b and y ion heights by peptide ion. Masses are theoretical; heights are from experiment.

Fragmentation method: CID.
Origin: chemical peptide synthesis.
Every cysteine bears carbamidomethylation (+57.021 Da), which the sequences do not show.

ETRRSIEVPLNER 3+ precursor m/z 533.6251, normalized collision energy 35
175.119;19 <y1>
272.154;8 <b4(2+)>
314.674;35 <y5(2+)>
315.670;8 <b5(2+)>
372.212;15 <b6(2+)>
418.204;12 <y3>
428.730;27 <y7(2+)>
436.733;69 <b7(2+)>
485.272;19 <y8(2+)>
486.267;31 <b8(2+)>
591.336;19 <b10(2+)>
606.838;8 <y10(2+)>
628.341;100 <y5>
630.332;12 <b5>
648.357;38 <b11(2+)>
684.889;4 <y11(2+)>
712.878;85 <b12(2+)>
727.410;42 <y6>
856.452;12 <y7>
969.536;4 <y8>

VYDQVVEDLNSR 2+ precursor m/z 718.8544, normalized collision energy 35
262.151;4 <y2>
263.139;6 <b2>
376.194;13 <y3>
378.166;8 <b3>
489.278;13 <y4>
506.225;14 <b4>
530.275;2 <y9(2+)>
587.789;7 <y10(2+)>
604.305;27 <y5>
605.293;48 <b5>
669.320;4 <y11(2+)>
704.361;22 <b6>
733.348;57 <y6>
832.416;100 <y7>
833.404;49 <b7>
931.484;25 <y8>
948.431;6 <b8>
1059.543;8 <y9>
1061.515;11 <b9>
1174.570;20 <y10>
1175.558;16 <b10>
1262.590;2 <b11>

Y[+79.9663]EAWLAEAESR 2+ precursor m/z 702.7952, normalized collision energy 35
262.151;10 <y2>
373.080;23 <b2>
391.194;10 <y3>
444.117;25 <b3>
462.231;36 <y4>
591.273;47 <y5>
630.196;40 <b4>
662.310;100 <y6>
743.280;52 <b5>
775.394;85 <y7>
814.317;33 <b6>
943.360;28 <b7>
961.474;46 <y8>
1014.397;11 <b8>
1032.511;31 <y9>
1143.439;13 <b9>
1230.471;3 <b10>

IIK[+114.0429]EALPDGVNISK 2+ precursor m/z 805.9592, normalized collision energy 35
234.145;1 <y2>
347.229;1 <y3>
461.272;6 <y4>
469.313;12 <b3>
598.356;7 <b4>
617.362;13 <y6>
669.393;12 <b5>
692.875;49 <y12(2+)>
732.389;3 <y7>
749.417;8 <y13(2+)>
782.477;57 <b6>
829.441;100 <y8>
879.530;1 <b7>
942.525;22 <y9>
994.557;5 <b8>
1013.563;24 <y10>
1142.605;27 <y11>
1150.647;5 <b10>
1264.690;1 <b11>
1377.774;6 <b12>
1384.743;3 <y12>
1464.806;2 <b13>

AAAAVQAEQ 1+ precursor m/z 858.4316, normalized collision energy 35
285.156;1 <b4>
384.224;8 <b5>
475.215;11 <y4>
512.283;17 <b6>
583.320;31 <b7>
712.362;100 <b8>
787.394;3 <y8>

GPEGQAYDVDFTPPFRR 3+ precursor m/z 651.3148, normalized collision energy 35
284.124;12 <b3>
336.701;7 <y5(2+)>
341.146;3 <b4>
387.224;2 <y6(2+)>
460.759;20 <y7(2+)>
469.204;5 <b5>
518.272;6 <y8(2+)>
540.241;6 <b6>
567.806;41 <y9(2+)>
575.341;2 <y4>
625.320;29 <y10(2+)>
672.394;2 <y5>
703.305;2 <b7>
706.852;71 <y11(2+)>
742.370;76 <y12(2+)>
806.399;22 <y13(2+)>
818.332;6 <b8>
834.910;100 <y14(2+)>
899.431;82 <y15(2+)>
920.510;4 <y7>
1032.427;5 <b10>

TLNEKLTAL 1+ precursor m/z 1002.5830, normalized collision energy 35
458.225;9 <b4>
545.366;4 <y5>
586.320;15 <b5>
674.408;4 <y6>
699.404;53 <b6>
788.451;5 <y7>
800.451;38 <b7>
871.488;100 <b8>